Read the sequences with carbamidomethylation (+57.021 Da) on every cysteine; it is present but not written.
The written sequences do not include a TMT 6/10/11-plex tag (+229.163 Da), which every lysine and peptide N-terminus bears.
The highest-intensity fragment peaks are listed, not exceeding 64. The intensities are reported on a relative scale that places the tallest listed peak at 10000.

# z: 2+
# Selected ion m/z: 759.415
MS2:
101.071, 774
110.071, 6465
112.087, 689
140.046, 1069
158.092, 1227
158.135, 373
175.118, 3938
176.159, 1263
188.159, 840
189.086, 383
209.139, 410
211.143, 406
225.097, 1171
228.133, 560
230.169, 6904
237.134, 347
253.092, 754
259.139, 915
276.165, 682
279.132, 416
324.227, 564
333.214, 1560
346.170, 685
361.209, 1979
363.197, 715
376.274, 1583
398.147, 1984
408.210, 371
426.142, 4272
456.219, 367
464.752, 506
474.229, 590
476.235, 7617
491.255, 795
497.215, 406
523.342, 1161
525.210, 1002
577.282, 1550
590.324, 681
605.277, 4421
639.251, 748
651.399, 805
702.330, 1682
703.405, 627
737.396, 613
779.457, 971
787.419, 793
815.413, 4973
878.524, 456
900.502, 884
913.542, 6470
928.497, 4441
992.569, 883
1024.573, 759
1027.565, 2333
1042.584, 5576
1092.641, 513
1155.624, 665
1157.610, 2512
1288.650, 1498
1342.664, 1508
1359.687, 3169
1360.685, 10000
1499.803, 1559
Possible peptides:
- MDEPLLVQSTR - 99%
Formula: C62[13C]4H113N16[15N]O21S; Cleavages seen: 10 of 10; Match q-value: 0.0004; Source protein: Gamma-sarcoglycan (NEMVEDRAFT_v1g246044, A7SLK0); Protein positions: 98-108; Neutral mass: 1516.815 Da
What each peak is:
  101.07 Q immonium
  112.09 R-NH3 immonium
  158.09 y1-NH3
  175.12 y1
  189.09 internal ST
  211.14 internal PL
  228.13 internal VQ
  230.17 whole tag
  259.14 y2-NH3
  276.17 y2
  324.23 internal PLL
  333.21 a1
  346.17 y3-NH3
  361.21 b1
  363.20 y3
  474.23 y4-NH3
  476.24 b2
  491.26 y4
  577.28 a3
  590.32 y5
  605.28 b3
  702.33 b4
  703.41 y6
  787.42 a5
  815.41 b5
  900.50 a6
  913.54 y8
  928.50 b6
  1024.57 y9-H2O
  1027.57 b7
  1042.58 y9
  1155.62 b8
  1157.61 y10

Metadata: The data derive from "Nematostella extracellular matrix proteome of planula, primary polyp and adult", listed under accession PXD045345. The sample under study is from Nematostella vectensis. Recorded for this sample: material: decellularized mesoglea (extracellular matrix). Digestion: trypsin. The measurements were made on Q Exactive.